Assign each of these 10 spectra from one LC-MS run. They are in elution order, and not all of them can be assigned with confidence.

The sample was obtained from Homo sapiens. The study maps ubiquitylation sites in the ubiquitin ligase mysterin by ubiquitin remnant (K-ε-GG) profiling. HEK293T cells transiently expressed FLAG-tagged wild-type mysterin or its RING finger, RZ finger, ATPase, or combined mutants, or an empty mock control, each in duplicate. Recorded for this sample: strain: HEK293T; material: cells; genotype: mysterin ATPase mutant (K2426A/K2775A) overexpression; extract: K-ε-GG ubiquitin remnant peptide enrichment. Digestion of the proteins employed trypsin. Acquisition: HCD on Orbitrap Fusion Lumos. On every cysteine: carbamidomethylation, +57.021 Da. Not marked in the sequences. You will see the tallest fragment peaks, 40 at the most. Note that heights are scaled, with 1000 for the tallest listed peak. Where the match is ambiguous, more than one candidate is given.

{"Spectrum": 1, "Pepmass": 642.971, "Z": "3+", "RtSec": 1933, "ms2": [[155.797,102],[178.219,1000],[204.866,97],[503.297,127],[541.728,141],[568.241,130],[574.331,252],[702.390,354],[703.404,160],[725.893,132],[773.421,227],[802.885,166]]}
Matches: {"EGTGSTATSSSSTAGAAGK(+114.04)GK": "55%"}
Annotation:
- 503.297: y4
- 574.331: y5
- 702.390: y7
- 773.421: y8

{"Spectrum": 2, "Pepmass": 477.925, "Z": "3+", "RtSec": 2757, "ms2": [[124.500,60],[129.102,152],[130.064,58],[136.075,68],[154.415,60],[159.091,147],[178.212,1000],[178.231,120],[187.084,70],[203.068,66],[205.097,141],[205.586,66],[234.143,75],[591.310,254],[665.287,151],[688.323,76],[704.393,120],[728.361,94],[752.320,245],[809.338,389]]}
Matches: {"KGNLEWLDK(+114.04)SK": "90%"}
Bond coverage: 3 of 10
Organism: Homo sapiens
Annotation:
- 129.102: y1-H2O
- 159.091: immonium W
- 234.143: y2
- 591.310: y4
- 704.393: y5
- 728.361: b6

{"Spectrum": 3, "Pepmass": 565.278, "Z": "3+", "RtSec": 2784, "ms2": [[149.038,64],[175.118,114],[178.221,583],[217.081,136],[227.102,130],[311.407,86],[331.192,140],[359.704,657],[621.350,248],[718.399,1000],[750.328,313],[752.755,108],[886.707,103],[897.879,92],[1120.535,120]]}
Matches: {"TDFKEEPEPGFK(+114.04)R": "90%"}
Bond coverage: 5 of 12
Organism: Homo sapiens
Annotation:
- 175.118: y1
- 217.081: b2
- 227.102: int(EP)
- 359.704: y5 2+
- 621.350: y4
- 718.399: y5
- 750.328: b6

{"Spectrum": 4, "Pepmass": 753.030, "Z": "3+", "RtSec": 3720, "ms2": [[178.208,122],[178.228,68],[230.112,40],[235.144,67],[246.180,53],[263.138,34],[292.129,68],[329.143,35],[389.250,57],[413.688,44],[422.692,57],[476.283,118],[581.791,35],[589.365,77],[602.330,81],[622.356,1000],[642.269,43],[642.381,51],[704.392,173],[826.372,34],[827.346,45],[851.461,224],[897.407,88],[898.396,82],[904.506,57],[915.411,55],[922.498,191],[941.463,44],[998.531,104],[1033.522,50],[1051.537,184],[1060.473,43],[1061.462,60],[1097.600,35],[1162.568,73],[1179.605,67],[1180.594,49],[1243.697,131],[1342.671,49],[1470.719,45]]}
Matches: {"QTIDNSQGAYQEAFDISK(+114.04)K": "99%"}
Bond coverage: 11 of 18
Organism: Homo sapiens
Annotation:
- 230.112: b2
- 292.129: int(YQ)
- 329.143: int(QEA)
- 389.250: y2
- 476.283: y3
- 581.791: y9-NH3 2+
- 589.365: y4
- 642.269: b6-NH3
- 704.392: y5
- 826.372: b8-H2O
- 827.346: b8-NH3
- 851.461: y6
- 897.407: b9-H2O
- 898.396: b9-NH3
- 915.411: b9
- 922.498: y7
- 1033.522: y8-H2O
- 1051.537: y8
- 1060.473: b10-H2O
- 1061.462: b10-NH3
- 1162.568: y9-NH3
- 1179.605: y9
- 1342.671: y10
- 1470.719: y12

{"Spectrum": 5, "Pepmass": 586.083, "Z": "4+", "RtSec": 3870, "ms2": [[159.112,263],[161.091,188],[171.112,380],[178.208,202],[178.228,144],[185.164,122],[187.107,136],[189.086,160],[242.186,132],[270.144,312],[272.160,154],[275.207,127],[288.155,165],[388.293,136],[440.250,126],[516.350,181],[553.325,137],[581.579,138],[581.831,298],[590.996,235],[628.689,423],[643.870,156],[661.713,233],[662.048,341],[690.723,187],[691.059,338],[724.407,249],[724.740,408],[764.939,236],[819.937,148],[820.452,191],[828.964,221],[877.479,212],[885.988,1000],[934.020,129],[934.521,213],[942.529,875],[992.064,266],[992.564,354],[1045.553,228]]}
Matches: {"GLTSVINQK(+114.04)LKDDEVAQLKK": "90%", "GLTSVINQKLK(+114.04)DDEVAQLKK": "5%"}
Bond coverage: 12 of 19
Organism: Homo sapiens
Annotation under the best match:
- 159.112: int(SV-CO)
- 161.091: int(TS-CO)
- 171.112: b2
- 187.107: int(SV)
- 189.086: int(TS)
- 242.186: int(LK)
- 270.144: int(TSV-H2O)
- 272.160: b3
- 275.207: y2
- 288.155: int(TSV)
- 388.293: y3
- 440.250: b5-H2O
- 516.350: y4
- 581.579: precursor-H2O 4+
- 581.831: precursor-NH3 4+
- 590.996: y14 3+
- 628.689: y15 3+
- 643.870: y11 2+
- 661.713: y16 3+
- 662.048: y16 3+ M+1
- 690.723: y17 3+
- 691.059: y17 3+ M+1
- 724.407: y18 3+
- 724.740: y18 3+ M+1
- 764.939: y12 2+
- 820.452: y13-NH3 2+
- 828.964: y13 2+
- 877.479: y14-NH3 2+
- 885.988: y14 2+
- 934.020: y15-NH3 2+
- 934.521: y15-NH3 2+ M+1
- 942.529: y15 2+
- 992.064: y16 2+
- 992.564: y16 2+ M+1
- 1045.553: y9

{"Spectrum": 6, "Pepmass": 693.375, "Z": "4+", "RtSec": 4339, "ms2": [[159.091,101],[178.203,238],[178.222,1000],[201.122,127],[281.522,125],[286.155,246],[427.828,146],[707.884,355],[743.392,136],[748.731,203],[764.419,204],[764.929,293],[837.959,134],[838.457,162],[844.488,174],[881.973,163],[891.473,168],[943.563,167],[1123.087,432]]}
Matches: {"VWIKPGAEQSFLYGNHVLK(+114.04)SGLGR": "90%"}
Bond coverage: 7 of 23
Organism: Homo sapiens
Annotation:
- 159.091: immonium W
- 286.155: b2
- 707.884: y12 2+
- 748.731: y20 3+
- 764.419: y13 2+
- 837.959: y14 2+
- 838.457: y14 2+ M+1
- 844.488: y7
- 943.563: y8

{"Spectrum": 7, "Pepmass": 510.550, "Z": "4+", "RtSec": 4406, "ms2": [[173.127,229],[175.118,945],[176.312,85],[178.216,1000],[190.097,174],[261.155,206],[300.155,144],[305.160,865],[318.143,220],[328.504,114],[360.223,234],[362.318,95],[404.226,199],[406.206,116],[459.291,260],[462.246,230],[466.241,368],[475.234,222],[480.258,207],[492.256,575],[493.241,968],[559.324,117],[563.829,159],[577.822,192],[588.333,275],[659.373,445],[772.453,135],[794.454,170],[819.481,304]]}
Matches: {"LKDAIEEK(+114.04)IIIAEVVNK": "50%", "LK(+114.04)DAIEEKIIIAEVVNK": "35%"}
Organism: Homo sapiens
Annotation under the best match:
- 261.155: y2
- 360.223: y3
- 459.291: y4
- 577.822: b9 2+
- 588.333: y5
- 659.373: y6
- 772.453: y7

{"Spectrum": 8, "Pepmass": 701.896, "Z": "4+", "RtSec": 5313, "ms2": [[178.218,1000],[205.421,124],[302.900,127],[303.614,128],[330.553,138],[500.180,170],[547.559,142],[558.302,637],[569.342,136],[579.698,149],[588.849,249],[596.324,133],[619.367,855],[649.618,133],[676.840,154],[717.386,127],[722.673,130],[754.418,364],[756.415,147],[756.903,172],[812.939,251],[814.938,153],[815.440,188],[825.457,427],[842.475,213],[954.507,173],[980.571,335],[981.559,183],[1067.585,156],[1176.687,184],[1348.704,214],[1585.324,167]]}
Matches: {"RISSNPVAK(+114.04)IIYGDPVTFLPHLPR": "90%"}
Bond coverage: 9 of 23
Organism: Homo sapiens
Annotation:
- 558.302: b5
- 588.849: y10 2+
- 619.367: y5
- 754.418: b7
- 756.415: y13 2+
- 812.939: y14 2+
- 814.938: b14 2+
- 815.440: b14 2+ M+1
- 825.457: b8
- 954.507: b17-H2O 2+
- 980.571: y8
- 981.559: y16-H2O 2+
- 1067.585: b9
- 1176.687: y10

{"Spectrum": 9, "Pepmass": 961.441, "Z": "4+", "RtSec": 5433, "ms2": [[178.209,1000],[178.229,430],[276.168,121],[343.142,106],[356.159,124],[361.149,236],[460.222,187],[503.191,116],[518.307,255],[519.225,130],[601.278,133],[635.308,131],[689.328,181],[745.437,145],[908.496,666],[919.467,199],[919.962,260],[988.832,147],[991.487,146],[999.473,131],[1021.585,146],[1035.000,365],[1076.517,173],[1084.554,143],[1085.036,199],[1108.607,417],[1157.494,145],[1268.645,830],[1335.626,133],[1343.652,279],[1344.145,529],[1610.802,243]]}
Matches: {"SSWVMTCAYAPSGNYVACGGLDNICSIYNLK(+114.04)TR": "90%"}
Bond coverage: 15 of 32
Annotation:
- 276.168: y2
- 343.142: b3-H2O
- 356.159: int(PSGN)
- 361.149: b3
- 460.222: b4
- 503.191: int(DNIC)
- 518.307: y3
- 519.225: int(PSGNY)
- 745.437: y5
- 908.496: y6
- 919.467: y15 2+
- 919.962: y15 2+ M+1
- 999.473: y16 2+
- 1021.585: y7
- 1035.000: y17 2+
- 1084.554: y18 2+
- 1108.607: y8
- 1157.494: b10
- 1268.645: y9
- 1343.652: y23 2+
- 1344.145: y23 2+ M+1
- 1610.802: y12

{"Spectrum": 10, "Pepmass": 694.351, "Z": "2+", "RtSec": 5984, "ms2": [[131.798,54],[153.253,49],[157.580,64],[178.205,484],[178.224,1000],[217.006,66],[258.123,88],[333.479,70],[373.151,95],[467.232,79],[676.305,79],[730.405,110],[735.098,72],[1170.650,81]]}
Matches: {"AWDWVHWFLK": "90%"}
Bond coverage: 3 of 9
Organism: Homo sapiens
Annotation:
- 258.123: b2
- 373.151: b3
- 730.405: y5